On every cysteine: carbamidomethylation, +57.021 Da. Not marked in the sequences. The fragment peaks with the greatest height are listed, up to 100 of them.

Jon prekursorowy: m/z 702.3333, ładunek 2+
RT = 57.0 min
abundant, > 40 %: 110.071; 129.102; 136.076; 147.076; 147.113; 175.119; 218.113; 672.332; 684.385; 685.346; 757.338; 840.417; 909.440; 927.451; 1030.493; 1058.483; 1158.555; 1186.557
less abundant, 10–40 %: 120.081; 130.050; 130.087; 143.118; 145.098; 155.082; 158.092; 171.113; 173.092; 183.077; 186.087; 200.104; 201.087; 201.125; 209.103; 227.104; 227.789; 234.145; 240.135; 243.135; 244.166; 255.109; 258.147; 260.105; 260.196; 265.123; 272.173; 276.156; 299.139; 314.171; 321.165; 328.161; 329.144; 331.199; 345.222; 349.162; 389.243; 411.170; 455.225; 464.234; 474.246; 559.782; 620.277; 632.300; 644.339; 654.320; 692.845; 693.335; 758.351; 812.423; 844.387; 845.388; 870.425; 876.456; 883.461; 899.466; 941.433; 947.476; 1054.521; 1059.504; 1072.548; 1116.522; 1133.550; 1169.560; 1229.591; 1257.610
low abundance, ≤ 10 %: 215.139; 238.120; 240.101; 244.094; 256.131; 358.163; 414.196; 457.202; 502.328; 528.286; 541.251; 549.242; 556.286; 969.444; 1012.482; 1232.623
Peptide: ELRDSAPASMQAQ (very high, 98%)
Calculated monoisotopic mass: 1402.6511 Da
Error: +0.7 ppm
Cleavages seen: 7 of 12
Source protein: Large ribosomal subunit protein mL43 (Mrpl43, Q5RL20)
Protein's organism: Mus musculus
Precursor neutral mass: 1402.652 Da
Order not shown by the fragments: E1-L2, R3-A6, P7-A8
Fragment matches: 147.076 (y1), 218.113 (y2), 243.135 (b2), 672.332 (b6), 840.417 (b8), 927.451 (b9), 464.234 (b9^2), 1058.483 (b10), 1186.557 (b11), 1257.610 (b12), 130.050 (y1-NH3), 200.104 (y2-H2O), 201.087 (y2-NH3), 329.144 (y3-NH3), 654.320 (b6-H2O), 328.161 (b6-NH3^2), 909.440 (b9-H2O), 455.225 (b9-H2O^2), 215.139 (a2), 644.339 (a6), 812.423 (a8), 1030.493 (a10), 1158.555 (a11), 1229.591 (a12), 693.335 (parent-H2O^2), 238.120 (SAP-H2O internal), 240.135 (APA internal), 256.131 (SAP internal)
Likely co-fragmented peptide: TANDMIHAENMR (2+), giving 173.092 (b2), 175.119 (y1), 549.242 (y4), 620.277 (y5), 757.338 (y6), 870.425 (y7)

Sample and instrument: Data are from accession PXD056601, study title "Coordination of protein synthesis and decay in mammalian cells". Sample: Mus musculus. FASP digestion (TCEP reduction, iodoacetamide alkylation, trypsin/LysC), C18 StageTip desalting; nanoLC on 50 cm C18 column, 150 min gradient, Orbitrap Exploris 480, data-dependent HCD acquisition, label-free quantification. Protease for the digest: trypsin. Measured on Orbitrap Exploris 480 (HCD).